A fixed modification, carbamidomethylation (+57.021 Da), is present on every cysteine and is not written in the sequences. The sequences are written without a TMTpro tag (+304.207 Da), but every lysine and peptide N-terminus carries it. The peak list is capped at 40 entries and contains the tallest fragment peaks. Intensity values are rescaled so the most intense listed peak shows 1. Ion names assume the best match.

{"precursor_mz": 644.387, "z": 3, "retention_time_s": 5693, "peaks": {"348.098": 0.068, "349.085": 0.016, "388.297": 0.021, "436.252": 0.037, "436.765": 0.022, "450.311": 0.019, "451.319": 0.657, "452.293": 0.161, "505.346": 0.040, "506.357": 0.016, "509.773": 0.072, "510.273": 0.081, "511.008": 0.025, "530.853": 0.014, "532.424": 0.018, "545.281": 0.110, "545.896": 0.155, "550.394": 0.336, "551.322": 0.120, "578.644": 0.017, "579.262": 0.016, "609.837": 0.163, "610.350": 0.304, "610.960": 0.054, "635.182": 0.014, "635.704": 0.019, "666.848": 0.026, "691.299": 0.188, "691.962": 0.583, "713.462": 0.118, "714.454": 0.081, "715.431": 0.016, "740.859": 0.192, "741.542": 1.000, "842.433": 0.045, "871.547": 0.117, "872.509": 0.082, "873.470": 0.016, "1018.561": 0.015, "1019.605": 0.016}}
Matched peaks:
ion	m/z
y1	451.319
y2	550.394
y3	713.462
b6	871.547
y3 13C	714.454
b2	505.346
b2 13C	506.357
Interpretation: TVPVGIFAEYVK
Match confidence: fairly high
Alternatives: none
PTMs: only the fixed ones; Formula: C80[13C]14H149N15[15N]4O23; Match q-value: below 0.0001; From protein: Putative secreted peptidase (KY5_2507c, A0A291Q7P9); Location: 1137-1148; Observed mass: 1930.139 Da; Residues whose order the peaks leave open: T1-V2, P3-I6, F7-E9

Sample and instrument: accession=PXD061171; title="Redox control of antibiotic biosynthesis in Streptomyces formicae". The sample was sourced from Streptomyces formicae. The sample: material: whole-cell biomass; medium: SFM agar; time: 5 days growth. Proteolytic enzyme: trypsin. Fragmentation by CID; spectra measured on Orbitrap Eclipse.